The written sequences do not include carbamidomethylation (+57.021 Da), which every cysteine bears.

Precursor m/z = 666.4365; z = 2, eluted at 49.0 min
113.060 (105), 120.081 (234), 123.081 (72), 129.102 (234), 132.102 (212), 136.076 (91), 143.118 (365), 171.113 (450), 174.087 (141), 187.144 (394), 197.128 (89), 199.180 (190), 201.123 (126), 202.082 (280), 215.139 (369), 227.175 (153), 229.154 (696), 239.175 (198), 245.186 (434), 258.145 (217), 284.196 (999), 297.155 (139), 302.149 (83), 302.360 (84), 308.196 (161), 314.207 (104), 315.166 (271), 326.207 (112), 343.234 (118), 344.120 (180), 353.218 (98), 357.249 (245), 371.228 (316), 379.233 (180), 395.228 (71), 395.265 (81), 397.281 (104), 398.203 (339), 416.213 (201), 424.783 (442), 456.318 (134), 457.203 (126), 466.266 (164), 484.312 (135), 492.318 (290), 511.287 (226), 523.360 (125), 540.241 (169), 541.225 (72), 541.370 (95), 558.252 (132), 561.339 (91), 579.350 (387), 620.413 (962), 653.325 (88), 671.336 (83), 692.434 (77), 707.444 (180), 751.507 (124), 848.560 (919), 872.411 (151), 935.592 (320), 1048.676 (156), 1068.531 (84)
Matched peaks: y1 +L (132.102), y2 +P (229.154), y3 +K (357.249), y5 +AL (541.370), y7 +PI (751.507), y8 +P (848.560), y8^2 (424.783), y9 +S (935.592), y10 +L (1048.676), b2 +GI (171.113), b3 +L (284.196), b4 +L (397.281), b5 +S (484.312), a2 (143.118), a5 (456.318), int(PPI) (308.196), int(LLS) (314.207), int(PPIA) (379.233), int(LSPP) (395.228), int(PIAL) (395.265), int(PPIAL) (492.318), int(PIALK) (523.360), int(PPIALK) (620.413)
Candidates:
1. GILLSPPIALKPL (99%)
Mods: none
Elemental formula: C65H114N14O15
Explained intensity: 50%
Bonds covered: 9 of 12
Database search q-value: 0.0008
Neutral mass: 1330.858 Da
Termini: one end was not made by the enzyme

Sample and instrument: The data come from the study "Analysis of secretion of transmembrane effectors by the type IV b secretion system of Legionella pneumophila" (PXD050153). The sample under study is from Legionella pneumophila. Proteins were digested with trypsin. Which instrument and fragmentation? Q Exactive and HCD.